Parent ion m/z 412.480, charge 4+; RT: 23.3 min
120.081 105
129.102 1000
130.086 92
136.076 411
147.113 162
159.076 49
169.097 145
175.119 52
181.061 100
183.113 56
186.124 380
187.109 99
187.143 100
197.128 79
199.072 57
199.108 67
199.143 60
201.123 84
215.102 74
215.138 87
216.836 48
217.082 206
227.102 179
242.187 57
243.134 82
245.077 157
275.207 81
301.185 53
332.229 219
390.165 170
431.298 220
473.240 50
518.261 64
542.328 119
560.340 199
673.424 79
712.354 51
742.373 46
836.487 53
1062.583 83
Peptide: VDELKPEYLEVGKK 0.99
Molecular formula: C75H123N17O24
Calculated mass: 1645.8927 Da
Source protein: Guanine nucleotide-binding protein subunit beta-like protein (AA0117_g9252, A0A177DM67)
Protein positions: 267-280
Neutral mass: 1645.891 Da
Fragment assignments: 129.102 = y1-H2O; 130.086 = y1-NH3; 136.076 = immonium Y; 147.113 = y1; 187.109 = a2; 215.102 = b2; 275.207 = y2; 332.229 = y3; 390.165 = int. PEY; 431.298 = y4; 518.261 = int. KPEY; 542.328 = y5-H2O; 560.340 = y5; 673.424 = y6; 836.487 = y7; 1062.583 = y9

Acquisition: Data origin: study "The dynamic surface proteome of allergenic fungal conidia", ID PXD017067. The peptides result from digestion with trypsin. The instrument in this experiment was Q Exactive.